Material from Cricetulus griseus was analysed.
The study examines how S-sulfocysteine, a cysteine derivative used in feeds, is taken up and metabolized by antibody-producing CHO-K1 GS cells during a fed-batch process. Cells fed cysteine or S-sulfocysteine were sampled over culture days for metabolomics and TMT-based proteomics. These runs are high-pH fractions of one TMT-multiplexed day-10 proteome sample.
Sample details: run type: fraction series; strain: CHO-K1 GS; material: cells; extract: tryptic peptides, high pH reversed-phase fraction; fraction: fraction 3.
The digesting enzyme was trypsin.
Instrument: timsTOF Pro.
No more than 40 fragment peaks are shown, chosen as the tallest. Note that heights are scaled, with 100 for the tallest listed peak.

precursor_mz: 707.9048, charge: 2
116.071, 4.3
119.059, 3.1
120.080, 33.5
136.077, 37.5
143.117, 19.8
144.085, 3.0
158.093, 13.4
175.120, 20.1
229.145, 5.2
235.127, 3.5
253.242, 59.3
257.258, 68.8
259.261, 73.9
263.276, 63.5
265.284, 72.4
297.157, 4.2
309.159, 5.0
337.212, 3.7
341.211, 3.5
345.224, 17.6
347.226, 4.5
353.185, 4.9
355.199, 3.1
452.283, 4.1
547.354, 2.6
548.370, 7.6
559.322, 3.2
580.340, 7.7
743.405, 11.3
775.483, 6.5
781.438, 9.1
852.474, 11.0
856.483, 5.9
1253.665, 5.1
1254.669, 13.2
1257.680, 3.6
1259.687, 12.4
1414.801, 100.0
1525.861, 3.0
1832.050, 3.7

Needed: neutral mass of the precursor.
Taking the proton mass 1.00728 off the m/z and then multiplying by 2 gives 1413.795 Da.

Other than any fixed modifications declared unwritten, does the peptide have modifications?
Yes. Reportable: a TMTpro tag on the N-terminus.

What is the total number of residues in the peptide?
10 amino acid residues.

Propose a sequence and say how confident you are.
  (+304.21)-FGAYIVDGLR [confident]

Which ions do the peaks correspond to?
imm F (120.080) | imm Y (136.077) | y_1-NH3 (158.093) | y_1 (175.120) | y_3 (345.224) | b_1 (452.283) | y_5 (559.322) | b_3 (580.340) | b_4 (743.405) | b_5 (856.483) | precursor (1414.801)

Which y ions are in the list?
y1, y3 and y5.

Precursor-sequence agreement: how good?
From the calculated m/z, 707.9043, an error of +0.7 ppm follows.